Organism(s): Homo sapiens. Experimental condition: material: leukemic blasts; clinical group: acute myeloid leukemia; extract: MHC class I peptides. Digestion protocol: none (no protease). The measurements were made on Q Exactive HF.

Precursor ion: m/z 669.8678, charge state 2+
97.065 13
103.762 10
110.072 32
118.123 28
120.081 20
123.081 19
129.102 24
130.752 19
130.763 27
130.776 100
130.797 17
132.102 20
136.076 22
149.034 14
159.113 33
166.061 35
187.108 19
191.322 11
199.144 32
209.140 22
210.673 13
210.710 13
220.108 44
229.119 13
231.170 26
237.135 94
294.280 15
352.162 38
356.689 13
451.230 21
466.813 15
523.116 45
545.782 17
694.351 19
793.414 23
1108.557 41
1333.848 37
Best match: VHDVKDVLDSVL
Reliability: 99%
PTMs: none | Molecular formula: C59H99N15O20 | Monoisotopic mass: 1337.7191 Da | Mass error: +1.5 ppm | Bonds covered: 7 of 11 | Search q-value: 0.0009 | Protein match: Dermcidin (DCD, P81605) | Protein positions: 99-110 | Organism: Homo sapiens | Observed mass: 1337.721 Da
Peak identities: 110.072 is imm H, 132.102 is y1, 209.140 is a2, 231.170 is y2, 237.135 is b2, 352.162 is b3, 451.230 is b4, 545.782 is b10-H2O(2+), 694.351 is b6, 793.414 is b7, 1108.557 is b10